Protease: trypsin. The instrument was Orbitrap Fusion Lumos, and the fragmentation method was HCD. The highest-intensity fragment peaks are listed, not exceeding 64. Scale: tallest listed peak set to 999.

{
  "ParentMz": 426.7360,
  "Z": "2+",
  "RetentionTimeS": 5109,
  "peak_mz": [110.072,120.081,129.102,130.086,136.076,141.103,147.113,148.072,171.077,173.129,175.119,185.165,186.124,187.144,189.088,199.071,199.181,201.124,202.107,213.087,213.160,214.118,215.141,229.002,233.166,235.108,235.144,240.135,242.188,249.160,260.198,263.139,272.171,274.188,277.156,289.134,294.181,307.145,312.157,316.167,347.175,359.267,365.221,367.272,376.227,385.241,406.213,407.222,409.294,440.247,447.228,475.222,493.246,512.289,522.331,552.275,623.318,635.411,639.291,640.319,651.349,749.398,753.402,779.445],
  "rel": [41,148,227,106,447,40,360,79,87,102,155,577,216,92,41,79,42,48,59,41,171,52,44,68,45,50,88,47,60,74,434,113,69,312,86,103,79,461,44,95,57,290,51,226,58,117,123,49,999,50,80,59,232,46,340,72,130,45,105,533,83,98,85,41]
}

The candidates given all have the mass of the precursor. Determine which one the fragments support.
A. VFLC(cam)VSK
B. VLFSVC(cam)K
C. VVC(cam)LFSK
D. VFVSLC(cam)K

Choice B (VLFSVC(cam)K).

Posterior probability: 99%
Matched peaks: 120.081 is imm(F); 129.102 is y1-H2O; 130.086 is y1-NH3; 147.113 is y1; 185.165 is a2; 213.160 is b2; 289.134 is y2-H2O; 307.145 is y2; 406.213 is y3; 493.246 is y4; 640.319 is y5; 753.402 is y6